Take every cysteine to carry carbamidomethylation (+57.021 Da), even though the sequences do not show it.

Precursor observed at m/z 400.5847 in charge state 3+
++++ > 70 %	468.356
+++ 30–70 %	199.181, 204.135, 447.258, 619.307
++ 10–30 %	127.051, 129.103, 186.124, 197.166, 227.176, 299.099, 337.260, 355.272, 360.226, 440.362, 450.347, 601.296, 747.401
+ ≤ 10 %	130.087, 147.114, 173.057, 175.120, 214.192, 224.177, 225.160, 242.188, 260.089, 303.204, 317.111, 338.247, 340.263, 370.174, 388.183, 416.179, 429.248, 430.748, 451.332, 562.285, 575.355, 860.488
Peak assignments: 147.114 y1, 204.135 y2, 303.204 y3, 360.226 y4, 447.258 y5, 562.285 y6, 619.307 y7, 242.188 b2, 355.272 b3, 468.356 b4, 129.103 y1-H2O, 130.087 y1-NH3, 186.124 y2-H2O, 429.248 y5-H2O, 601.296 y7-H2O, 224.177 b2-H2O, 225.160 b2-NH3, 337.260 b3-H2O, 338.247 b3-NH3, 450.347 b4-H2O, 451.332 b4-NH3, 214.192 a2, 440.362 a4, 173.057 internal-GD, 199.181 internal-LL-CO, 227.176 internal-LL, 260.089 internal-GDS, 317.111 internal-GDSG, 340.263 internal-LLL
First choice: KLLLIGDSGVGK, 0.50; else KLLIIGDSGVGK, 0.50

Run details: The sample comes from Homo sapiens. Tandem mass spectra were obtained by HCD.